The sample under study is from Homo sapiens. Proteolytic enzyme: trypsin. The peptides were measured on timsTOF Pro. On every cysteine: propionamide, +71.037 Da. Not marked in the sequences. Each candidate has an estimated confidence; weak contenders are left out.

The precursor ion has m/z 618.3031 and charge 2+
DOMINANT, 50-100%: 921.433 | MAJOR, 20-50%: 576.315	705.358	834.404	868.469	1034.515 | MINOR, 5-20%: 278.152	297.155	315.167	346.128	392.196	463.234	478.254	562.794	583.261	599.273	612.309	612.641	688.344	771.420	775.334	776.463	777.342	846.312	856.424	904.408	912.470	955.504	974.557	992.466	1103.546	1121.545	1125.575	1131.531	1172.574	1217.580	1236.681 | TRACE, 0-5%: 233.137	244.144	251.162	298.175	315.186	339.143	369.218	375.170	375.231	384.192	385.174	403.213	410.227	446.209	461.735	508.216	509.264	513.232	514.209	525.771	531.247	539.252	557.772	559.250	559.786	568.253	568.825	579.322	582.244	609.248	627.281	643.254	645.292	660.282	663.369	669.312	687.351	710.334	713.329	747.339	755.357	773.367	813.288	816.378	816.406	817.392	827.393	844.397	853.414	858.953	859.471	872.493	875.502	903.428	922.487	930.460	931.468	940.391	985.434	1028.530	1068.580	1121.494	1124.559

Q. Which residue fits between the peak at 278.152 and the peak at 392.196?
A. Subtraction gives 114.044, which matches the residue mass of asparagine (N) (114.043).

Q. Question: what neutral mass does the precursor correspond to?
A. The expression (m/z − 1.00728) × 2 evaluates to 1234.592 Da.

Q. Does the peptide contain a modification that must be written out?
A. No modifications to list.

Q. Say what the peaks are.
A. y2 278.152, y3 392.196, y4 463.234, y5 576.315, y6 705.358, y7 834.404, y8 921.433, y9 1034.515, y10 1121.545, b3 315.167, b5 531.247, b6 660.282, b7 773.367, b8 844.397, y3-NH3 375.170, y4-NH3 446.209, y6-H2O 687.351, y8-H2O 903.428, y8-NH3 904.408, y10-H2O 1103.546, b3-H2O 297.155, b4-H2O 384.192, b4-NH3 385.174, b5-H2O 513.232, b5-NH3 514.209, b6-NH3 643.254, b7-H2O 755.357, a8 816.406

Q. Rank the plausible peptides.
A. NSLSEEIANMK
Match confidence: 0.99
Not ruled out: none

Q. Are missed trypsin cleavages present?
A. Zero missed sites.